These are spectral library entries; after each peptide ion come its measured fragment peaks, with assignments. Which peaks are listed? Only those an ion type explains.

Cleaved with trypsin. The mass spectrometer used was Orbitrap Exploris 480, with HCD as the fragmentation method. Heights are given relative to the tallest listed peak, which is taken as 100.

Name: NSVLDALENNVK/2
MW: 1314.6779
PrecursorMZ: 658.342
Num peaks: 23
129.101 34 y1-H2O
130.086 13 y1-NH3
147.112 28 y1
159.112 14 int SV-CO
174.087 51 a2
184.070 25 b2-H2O
187.106 12 int SV
202.081 85 b2
243.133 10 int LE
273.154 14 a3
283.139 76 b3-H2O
300.152 15 int LDA
301.149 100 b3
360.222 15 y3
457.235 14 y4-NH3
474.265 38 y4
603.306 43 y5
716.391 34 y6
787.428 51 y7
885.429 11 y8-NH3
902.453 100 y8
1015.535 98 y9
1114.606 24 y10
Certainty: 99%

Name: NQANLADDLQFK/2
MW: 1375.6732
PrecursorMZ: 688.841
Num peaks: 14
120.080 71 imm(F)
129.102 100 y1-H2O
130.086 32 y1-NH3
147.112 50 y1
226.081 31 b2-NH3
243.108 58 b2
294.181 20 y2
314.146 25 b3
765.382 22 y6
836.411 36 y7
932.469 34 y8-NH3
949.494 24 y8
1063.543 23 y9
1134.577 32 y10
Certainty: 99%